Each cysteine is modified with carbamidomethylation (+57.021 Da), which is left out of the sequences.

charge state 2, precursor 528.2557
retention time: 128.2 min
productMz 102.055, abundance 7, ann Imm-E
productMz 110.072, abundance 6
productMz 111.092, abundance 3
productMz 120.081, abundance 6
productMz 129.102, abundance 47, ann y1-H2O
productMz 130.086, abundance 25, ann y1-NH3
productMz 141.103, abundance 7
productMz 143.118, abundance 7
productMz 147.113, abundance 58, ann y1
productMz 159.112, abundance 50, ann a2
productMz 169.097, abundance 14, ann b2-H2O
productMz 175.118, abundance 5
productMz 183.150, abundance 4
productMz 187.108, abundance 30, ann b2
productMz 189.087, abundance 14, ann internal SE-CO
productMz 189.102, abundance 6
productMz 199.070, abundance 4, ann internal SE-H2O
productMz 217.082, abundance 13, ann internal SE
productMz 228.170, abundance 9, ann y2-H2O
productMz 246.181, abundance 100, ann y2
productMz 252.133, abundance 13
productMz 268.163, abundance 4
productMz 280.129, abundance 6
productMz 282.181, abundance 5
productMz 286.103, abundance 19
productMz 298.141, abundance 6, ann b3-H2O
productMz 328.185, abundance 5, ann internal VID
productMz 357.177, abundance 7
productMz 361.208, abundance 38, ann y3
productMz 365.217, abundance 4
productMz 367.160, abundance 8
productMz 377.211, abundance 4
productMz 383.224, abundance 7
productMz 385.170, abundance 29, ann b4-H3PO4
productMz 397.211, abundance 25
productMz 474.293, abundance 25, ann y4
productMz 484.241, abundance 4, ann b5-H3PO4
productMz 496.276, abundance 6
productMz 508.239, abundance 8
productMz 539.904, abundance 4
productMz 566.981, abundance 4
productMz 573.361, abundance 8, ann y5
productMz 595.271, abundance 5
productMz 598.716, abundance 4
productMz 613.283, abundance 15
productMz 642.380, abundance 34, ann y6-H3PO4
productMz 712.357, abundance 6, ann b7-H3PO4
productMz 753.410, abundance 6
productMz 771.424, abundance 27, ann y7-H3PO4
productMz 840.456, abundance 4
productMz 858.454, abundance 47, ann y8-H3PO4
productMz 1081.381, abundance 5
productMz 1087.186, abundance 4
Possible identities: {"VSES[Phospho]VIDVK": "98%"}
Calculated mass: 1054.4948 Da
Precursor error: +2.0 ppm
Explained intensity: 74%
Taxon: Homo sapiens
Order taken from the database: V1-S2, E3-S4

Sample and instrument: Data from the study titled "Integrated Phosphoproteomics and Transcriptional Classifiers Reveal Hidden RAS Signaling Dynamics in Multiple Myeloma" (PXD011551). The sample was sourced from Homo sapiens. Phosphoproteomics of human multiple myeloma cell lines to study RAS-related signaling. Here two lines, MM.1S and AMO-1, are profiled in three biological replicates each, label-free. Proteolytic enzyme: trypsin. How were the spectra acquired? On Q Exactive Plus, using HCD.